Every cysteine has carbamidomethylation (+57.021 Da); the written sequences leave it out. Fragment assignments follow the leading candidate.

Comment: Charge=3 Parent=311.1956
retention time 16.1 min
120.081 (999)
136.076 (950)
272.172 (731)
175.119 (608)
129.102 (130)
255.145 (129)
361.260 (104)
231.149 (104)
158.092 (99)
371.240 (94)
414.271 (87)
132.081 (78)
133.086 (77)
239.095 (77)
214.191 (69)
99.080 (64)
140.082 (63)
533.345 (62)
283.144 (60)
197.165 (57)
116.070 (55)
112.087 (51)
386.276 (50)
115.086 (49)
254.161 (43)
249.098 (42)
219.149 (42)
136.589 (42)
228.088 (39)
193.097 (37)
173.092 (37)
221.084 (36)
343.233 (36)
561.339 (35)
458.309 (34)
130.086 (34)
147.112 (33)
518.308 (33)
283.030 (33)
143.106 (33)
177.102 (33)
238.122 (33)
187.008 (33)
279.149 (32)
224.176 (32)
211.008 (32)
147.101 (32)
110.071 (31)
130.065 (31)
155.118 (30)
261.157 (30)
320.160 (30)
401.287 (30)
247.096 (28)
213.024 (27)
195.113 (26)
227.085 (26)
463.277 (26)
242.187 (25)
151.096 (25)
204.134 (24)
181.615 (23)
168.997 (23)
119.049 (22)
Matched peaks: 175.119 (y1), 272.172 (y2), 136.589 (y2^2+), 371.240 (y3), 518.308 (y4), 242.187 (b2), 343.233 (b3), 414.271 (b4), 561.339 (b5), 158.092 (y1-NH3), 254.161 (y2-H2O), 255.145 (y2-NH3), 224.176 (b2-H2O), 214.191 (a2), 386.276 (a4), 533.345 (a5), 173.092 (internal-TA), 320.160 (internal-TAF), 112.087 (R-NH3 immonium), 120.081 (F immonium)
Putative IDs: {"KITAFVPR": 0.99}
PTMs: none; Elemental formula: C44H74N12O10; Theoretical neutral mass: 930.5651 Da; Matched intensity: 54%; Bonds covered: 6 of 7; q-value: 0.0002; From protein: Small ribosomal subunit protein uS12 (RpS23, Q8T3U2); Residues: 80-87; Species: Drosophila melanogaster; Residues whose order the peaks leave open: K1-I2

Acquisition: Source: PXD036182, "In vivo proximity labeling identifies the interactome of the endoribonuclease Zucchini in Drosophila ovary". The biological source of the sample is Drosophila melanogaster. Conditions of this sample: material: ovary; extract: streptavidin-enriched biotinylated peptides. Enzyme used for proteolysis: trypsin. Setup: Orbitrap Eclipse, HCD.